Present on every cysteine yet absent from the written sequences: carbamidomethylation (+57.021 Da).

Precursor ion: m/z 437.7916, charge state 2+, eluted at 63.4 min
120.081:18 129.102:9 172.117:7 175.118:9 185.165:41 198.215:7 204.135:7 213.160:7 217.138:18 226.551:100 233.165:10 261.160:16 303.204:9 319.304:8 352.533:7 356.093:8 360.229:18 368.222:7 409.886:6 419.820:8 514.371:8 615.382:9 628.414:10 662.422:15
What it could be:
1. IVFIVVGK, probability 98%
Elemental formula: C44H75N9O9 | Matched intensity: 34% | Neutral mass: 873.569 Da | Residues the ladder does not order: I1-V2, I4-V5, G7-K8
Peak assignments:
- 120.081: F immonium
- 129.102: y1-H2O
- 185.165: a2
- 204.135: y2
- 213.160: b2
- 303.204: y3
- 360.229: b3
- 662.422: y6

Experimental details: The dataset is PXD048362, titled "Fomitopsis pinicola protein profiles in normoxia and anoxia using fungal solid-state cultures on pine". Origin (species): Fomitopsis pinicola. Protease: trypsin. Mass spectrometer: Orbitrap Exploris 480.